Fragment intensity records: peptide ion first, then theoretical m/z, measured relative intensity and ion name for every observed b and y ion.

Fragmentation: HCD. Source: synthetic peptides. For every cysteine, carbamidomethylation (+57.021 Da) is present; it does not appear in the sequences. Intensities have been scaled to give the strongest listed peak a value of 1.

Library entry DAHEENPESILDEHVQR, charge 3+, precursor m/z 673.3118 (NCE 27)
[783.374,1.00] "y6+"
[783.381,1.00] "y13++"
[696.258,0.73] "b6+"
[896.458,0.62] "y7+"
[661.839,0.41] "y11++"
[668.347,0.36] "y5+"
[448.733,0.34] "y7++"
[324.130,0.34] "b3+"
[847.903,0.34] "y14++"
[1096.575,0.28] "y9+"
[539.305,0.28] "y4+"
[505.197,0.26] "b9++"
[453.173,0.25] "b4+"
[303.178,0.19] "y2+"
[402.246,0.19] "y3+"
[582.215,0.17] "b5+"
[461.680,0.16] "b8++"
[548.791,0.16] "y9++"
[922.354,0.15] "b8+"
[175.119,0.15] "y1+"
[392.191,0.15] "y6++"
[334.677,0.14] "y5++"
[270.156,0.13] "y4++"
[718.860,0.13] "y12++"
[505.275,0.10] "y8++"
[808.845,0.10] "b14++"
[1122.470,0.10] "b10+"
[1009.543,0.09] "y8+"
[397.159,0.09] "b7++"
[858.379,0.05] "b15++"
[916.432,0.05] "y15++"
[1350.581,0.04] "b12+"
[348.633,0.04] "b6++"
[1322.670,0.04] "y11+"
[561.739,0.03] "b10++"
[618.281,0.03] "b11++"
[1235.554,0.03] "b11+"
[1479.623,0.03] "b13+"
[1225.617,0.02] "y10+"
[613.312,0.01] "y10++"
[187.071,0.01] "b2+"
[675.794,0.01] "b12++"

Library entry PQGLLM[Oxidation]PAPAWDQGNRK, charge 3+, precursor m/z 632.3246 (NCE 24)
[1071.533,1.00] "y9+"
[656.344,0.91] "b6+"
[835.428,0.89] "y15++"
[536.270,0.55] "y9++"
[620.315,0.47] "y11++"
[226.119,0.40] "b2+"
[750.375,0.26] "y13++"
[509.308,0.23] "b5+"
[693.833,0.23] "y12++"
[301.672,0.18] "y5++"
[824.433,0.16] "b8+"
[396.224,0.15] "b4+"
[717.364,0.14] "y6+"
[899.457,0.13] "y16++"
[602.337,0.13] "y5+"
[1239.623,0.12] "y11+"
[903.443,0.10] "y7+"
[283.140,0.10] "b3+"
[452.225,0.08] "y7++"
[806.917,0.06] "y14++"
[474.278,0.06] "y4+"
[992.523,0.05] "b10+"
[974.480,0.05] "y8+"
[1293.630,0.04] "b12+"
[359.186,0.04] "y6++"
[147.113,0.04] "y1+"

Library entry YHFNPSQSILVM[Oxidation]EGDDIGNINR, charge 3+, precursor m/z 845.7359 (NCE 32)
[573.310,1.00] "y5+"
[973.470,0.85] "y9+"
[1187.584,0.66] "b10+"
[1102.512,0.65] "y10+"
[961.416,0.63] "b8+"
[1074.500,0.57] "b9+"
[686.394,0.52] "y6+"
[175.119,0.46] "y1+"
[562.241,0.46] "b4+"
[301.130,0.43] "b2+"
[289.162,0.39] "y2+"
[801.421,0.36] "y7+"
[448.198,0.30] "b3+"
[481.212,0.19] "b8++"
[916.448,0.19] "y8+"
[402.246,0.18] "y3+"
[1249.548,0.17] "y11+"
[1286.653,0.16] "b11+"
[874.384,0.14] "b7+"
[1348.616,0.14] "y12+"
[1186.569,0.14] "y21++"
[1044.505,0.12] "y19++"
[594.296,0.10] "b10++"

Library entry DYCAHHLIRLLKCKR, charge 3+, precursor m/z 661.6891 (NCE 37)
[668.922,1.00] "y10++"
[175.119,0.96] "y1+"
[852.985,0.63] "y13++"
[772.970,0.58] "y12++"
[737.451,0.53] "y11++"
[600.392,0.36] "y9++"
[279.098,0.15] "b2+"
[439.128,0.13] "b3+"
[591.340,0.13] "y4+"
[543.850,0.12] "y8++"
[817.508,0.10] "y6+"
[463.245,0.08] "y3+"
[303.214,0.06] "y2+"
[487.308,0.05] "y7++"
[647.224,0.05] "b5+"
[704.424,0.05] "y5+"
[583.780,0.04] "b9++"
[640.322,0.04] "b10++"

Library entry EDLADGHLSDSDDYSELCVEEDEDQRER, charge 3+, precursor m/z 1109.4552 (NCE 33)
[1238.488,1.00] "y20++"
[1295.030,0.87] "y21++"
[978.916,0.57] "y15++"
[1137.459,0.54] "y18++"
[294.664,0.51] "y4++"
[1036.429,0.43] "y16++"
[738.305,0.41] "b7+"
[588.321,0.32] "y4+"
[416.699,0.31] "y6++"
[245.077,0.31] "b2+"
[789.347,0.21] "y12++"
[175.119,0.21] "y1+"
[1392.070,0.21] "y23++"
[1449.584,0.19] "y24++"
[1194.972,0.19] "y19++"
[851.389,0.16] "b8+"
[832.391,0.16] "y6+"
[304.162,0.16] "y2+"
[358.161,0.14] "b3+"
[474.212,0.12] "y7++"
[1363.560,0.12] "y22++"

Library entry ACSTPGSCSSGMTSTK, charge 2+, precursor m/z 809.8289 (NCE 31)
[1199.503,1.00] "y12+"
[600.255,0.61] "y12++"
[232.075,0.32] "b2+"
[1102.450,0.13] "y11+"
[650.779,0.10] "y13++"
[1387.583,0.09] "y14+"
[958.397,0.09] "y9+"
[798.366,0.09] "y8+"
[1045.429,0.07] "y10+"
[1300.551,0.06] "y13+"
[319.107,0.06] "b3+"
[335.193,0.05] "y3+"
[436.240,0.05] "y4+"
[711.334,0.05] "y7+"
[624.302,0.04] "y6+"
[248.160,0.04] "y2+"
[420.155,0.01] "b4+"
[147.113,0.01] "y1+"
[567.281,0.01] "y5+"

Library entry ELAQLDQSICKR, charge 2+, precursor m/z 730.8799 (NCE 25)
[609.817,1.00] "y10++"
[906.446,0.76] "y7+"
[791.419,0.64] "y6+"
[1019.530,0.62] "y8+"
[574.298,0.39] "y9++"
[663.361,0.27] "y5+"
[442.230,0.23] "b4+"
[463.245,0.23] "y3+"
[243.134,0.20] "b2+"
[1147.589,0.19] "y9+"
[666.359,0.19] "y11++"
[670.341,0.18] "b6+"
[1218.626,0.16] "y10+"
[175.119,0.15] "y1+"
[314.171,0.13] "b3+"
[555.314,0.11] "b5+"
[303.214,0.10] "y2+"
[510.269,0.10] "y8++"
[576.329,0.09] "y4+"
[396.213,0.06] "y6++"

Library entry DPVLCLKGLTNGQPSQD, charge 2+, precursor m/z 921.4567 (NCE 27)
[446.188,1.00] "y4+"
[1396.725,0.37] "b13+"
[312.155,0.13] "b3+"
[262.103,0.10] "y2+"
[698.354,0.09] "b6+"
[996.555,0.09] "b9+"
[425.239,0.07] "b4+"
[1417.674,0.05] "y13+"
[1097.602,0.05] "b10+"
[585.270,0.05] "b5+"
[1257.643,0.04] "y12+"
[1144.559,0.04] "y11+"
[1016.464,0.04] "y10+"
[1211.645,0.02] "b11+"
[698.866,0.02] "b13++"
[349.135,0.02] "y3+"
[745.311,0.02] "y7+"
[883.471,0.02] "b8+"
[631.268,0.02] "y6+"
[213.087,0.02] "b2+"
[1530.758,0.02] "y14+"
[826.449,0.02] "b7+"
[1268.667,0.01] "b12+"

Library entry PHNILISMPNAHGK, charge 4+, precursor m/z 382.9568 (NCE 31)
[623.326,1.00] "y6+"
[235.119,0.77] "b2+"
[462.246,0.74] "b4+"
[349.162,0.58] "b3+"
[312.167,0.49] "y6++"
[575.330,0.25] "b5+"
[341.193,0.21] "y3+"
[841.398,0.19] "y8+"
[526.273,0.18] "y5+"
[412.230,0.13] "y4+"
[204.134,0.08] "y2+"
[754.366,0.08] "y7+"
[147.113,0.07] "y1+"
[421.203,0.04] "y8++"
[377.687,0.04] "y7++"
[231.627,0.02] "b4++"
[688.414,0.01] "b6+"

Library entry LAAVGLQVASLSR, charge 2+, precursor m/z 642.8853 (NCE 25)
[930.537,1.00] "y9+"
[760.431,0.70] "y7+"
[256.166,0.60] "b3+"
[525.340,0.36] "b6+"
[185.128,0.32] "b2+"
[355.234,0.29] "b4+"
[412.255,0.23] "b5+"
[1029.605,0.20] "y10+"
[873.515,0.20] "y8+"
[1100.642,0.12] "y11+"
[515.306,0.07] "y10++"
[175.119,0.03] "y1+"

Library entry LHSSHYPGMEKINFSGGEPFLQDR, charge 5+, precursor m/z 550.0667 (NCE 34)
[531.289,1.00] "y4+"
[418.204,0.60] "y3+"
[678.357,0.41] "y5+"
[725.337,0.34] "b6+"
[175.119,0.26] "y1+"
[388.208,0.26] "y6++"
[251.150,0.26] "b2+"
[562.273,0.22] "b5+"
[775.410,0.16] "y6+"
[363.172,0.10] "b6++"
[986.455,0.10] "b18++"
[290.146,0.10] "y2+"
[921.933,0.06] "b17++"
[747.862,0.06] "b13++"
[440.209,0.06] "b8++"
[281.640,0.05] "b5++"
[338.182,0.05] "b3+"
[657.972,0.05] "b18+++"
[1248.584,0.04] "y22++"
[266.148,0.04] "y4++"
[893.422,0.03] "b16++"
[570.251,0.03] "b10++"
[425.214,0.03] "b4+"
[614.958,0.03] "b17+++"
[1139.494,0.03] "b10+"
[821.396,0.03] "b14++"
[740.365,0.03] "y13++"
[411.698,0.03] "b7++"
[904.452,0.03] "y7+"
[690.840,0.03] "b12++"
[634.298,0.02] "b11++"
[505.729,0.02] "b9++"
[1010.451,0.02] "b9+"

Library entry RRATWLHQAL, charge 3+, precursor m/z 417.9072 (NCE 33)
[461.262,1.00] "b7++"
[392.732,0.45] "b6++"
[784.458,0.17] "b6+"
[132.102,0.14] "y1+"
[525.291,0.13] "b8++"
[336.190,0.12] "b5++"
[767.420,0.11] "y6+"
[203.139,0.08] "y2+"
[671.374,0.06] "b5+"
[560.810,0.03] "b9++"
[157.108,0.02] "b2++"
[921.517,0.01] "b7+"
[243.151,0.01] "b4++"

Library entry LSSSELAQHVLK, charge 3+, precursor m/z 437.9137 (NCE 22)
[599.825,1.00] "y11++"
[556.309,0.90] "y10++"
[201.123,0.25] "b2+"
[512.793,0.14] "y9++"
[695.420,0.09] "y6+"
[147.113,0.06] "y1+"
[808.504,0.04] "y7+"
[496.324,0.04] "y4+"
[404.756,0.04] "y7++"
[469.277,0.04] "y8++"
[624.383,0.04] "y5+"
[260.197,0.04] "y2+"
[937.547,0.02] "y8+"
[348.214,0.01] "y6++"
[359.265,0.01] "y3+"

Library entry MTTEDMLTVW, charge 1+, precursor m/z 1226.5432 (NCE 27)
[578.213,1.00] "b5+"
[709.253,0.75] "b6+"
[822.337,0.58] "b7+"
[923.385,0.50] "b8+"
[1022.453,0.29] "b9+"
[463.186,0.17] "b4+"
[205.097,0.12] "y1+"